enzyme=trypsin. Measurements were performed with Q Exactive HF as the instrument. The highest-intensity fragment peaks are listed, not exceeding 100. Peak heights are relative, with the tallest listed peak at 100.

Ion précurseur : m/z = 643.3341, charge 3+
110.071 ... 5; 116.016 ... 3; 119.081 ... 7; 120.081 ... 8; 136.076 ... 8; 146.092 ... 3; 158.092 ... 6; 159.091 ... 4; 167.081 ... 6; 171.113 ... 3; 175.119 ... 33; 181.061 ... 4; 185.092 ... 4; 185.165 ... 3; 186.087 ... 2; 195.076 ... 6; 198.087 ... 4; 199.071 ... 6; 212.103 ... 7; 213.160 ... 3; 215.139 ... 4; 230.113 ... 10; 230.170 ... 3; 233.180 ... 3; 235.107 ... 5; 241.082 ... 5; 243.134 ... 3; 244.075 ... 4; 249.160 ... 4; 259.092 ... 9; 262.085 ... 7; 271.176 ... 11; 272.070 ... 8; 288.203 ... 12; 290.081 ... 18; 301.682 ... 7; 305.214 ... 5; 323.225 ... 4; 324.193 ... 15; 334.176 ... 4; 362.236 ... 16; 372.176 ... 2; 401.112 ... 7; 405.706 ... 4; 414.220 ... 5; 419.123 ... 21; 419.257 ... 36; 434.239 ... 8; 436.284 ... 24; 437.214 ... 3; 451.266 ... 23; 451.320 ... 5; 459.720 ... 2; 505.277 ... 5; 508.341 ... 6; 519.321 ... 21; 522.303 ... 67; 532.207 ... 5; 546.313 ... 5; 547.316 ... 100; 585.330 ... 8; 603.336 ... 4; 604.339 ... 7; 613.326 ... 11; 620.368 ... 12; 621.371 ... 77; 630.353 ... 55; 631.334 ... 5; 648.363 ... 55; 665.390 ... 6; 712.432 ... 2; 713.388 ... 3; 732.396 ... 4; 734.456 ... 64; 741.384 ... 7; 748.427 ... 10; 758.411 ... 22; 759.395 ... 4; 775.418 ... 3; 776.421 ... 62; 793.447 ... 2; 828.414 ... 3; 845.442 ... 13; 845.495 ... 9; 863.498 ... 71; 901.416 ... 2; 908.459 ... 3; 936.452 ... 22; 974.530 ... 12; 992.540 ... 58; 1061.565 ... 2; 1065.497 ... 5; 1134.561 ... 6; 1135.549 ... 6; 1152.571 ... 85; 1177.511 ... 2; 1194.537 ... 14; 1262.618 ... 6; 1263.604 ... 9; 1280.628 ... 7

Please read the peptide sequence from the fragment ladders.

Since the precursor at m/z 643.3341 has charge 3+, its neutral mass is 1926.980 Da.

The y ladder begins at 19.018 (water plus a proton) and is read from the C-terminus:
y1 175.119: +156.101 = R
y2 288.203: +113.084 = L/I
y3 451.266: +163.063 = Y
y4 522.303: +71.037 = A
y5 621.371: +99.068 = V
y6 734.456: +113.085 = L/I
y7 863.498: +129.042 = E
y8 992.540: +129.042 = E
y9 1152.571: +160.031 = C(+57.02)
y10 1280.628: +128.057 = Q
From the final y ion to the full peptide (MH+): 647.36 = a stretch of undetermined residues

b-ion ladder, read starting at the N-terminus, from a single proton (1.007):
b1 362.236: +361.229 = G with the terminal +304.21
b2 419.257: +57.021 = G
b3 547.316: +128.059 = Q
b4 648.363: +101.047 = T
b5 776.421: +128.058 = Q
b6 936.452: +160.031 = C(+57.02)
b7 1065.497: +129.045 = E
b8 1194.537: +129.040 = E

With a calculated mass of 1926.979 Da, [TMTpro]-GGQTQC[Carbamidomethyl]EELVAYLR is the matched peptide. These steps cannot tell L from I.

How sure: 0.99
Ion assignments:
136.076  imm(Y)
158.092  y1-NH3
171.113  internal VA
175.119  y1
185.165  internal LV-CO
186.087  internal GQ
212.103  internal QT-H2O
213.160  internal LV
215.139  internal EL-CO
230.113  internal QT
235.107  internal AY
241.082  internal EE-H2O
243.134  internal EL
259.092  internal EE
262.085  internal C[Carbamidomethyl]E-CO
271.176  y2-NH3
272.070  internal C[Carbamidomethyl]E-H2O
288.203  y2
290.081  internal C[Carbamidomethyl]E
305.214  cleaved tag
334.176  internal VAY
362.236  b1
372.176  internal EEL
401.112  internal C[Carbamidomethyl]EE-H2O
419.123  internal C[Carbamidomethyl]EE
419.257  b2
434.239  y3-NH3
451.266  y3
505.277  y4-NH3
519.321  a3
522.303  y4
532.207  internal C[Carbamidomethyl]EEL
547.316  b3
604.339  y5-NH3
620.368  a4
621.371  y5
630.353  b4-H2O
631.334  b4-NH3
648.363  b4
734.456  y6
748.427  a5
758.411  b5-H2O
759.395  b5-NH3
776.421  b5
845.495  y7-H2O
863.498  y7
908.459  a6
936.452  b6
974.530  y8-H2O
992.540  y8
1065.497  b7
1134.561  y9-H2O
1135.549  y9-NH3
1152.571  y9
1177.511  b8-NH3
1194.537  b8
1262.618  y10-H2O
1263.604  y10-NH3
1280.628  y10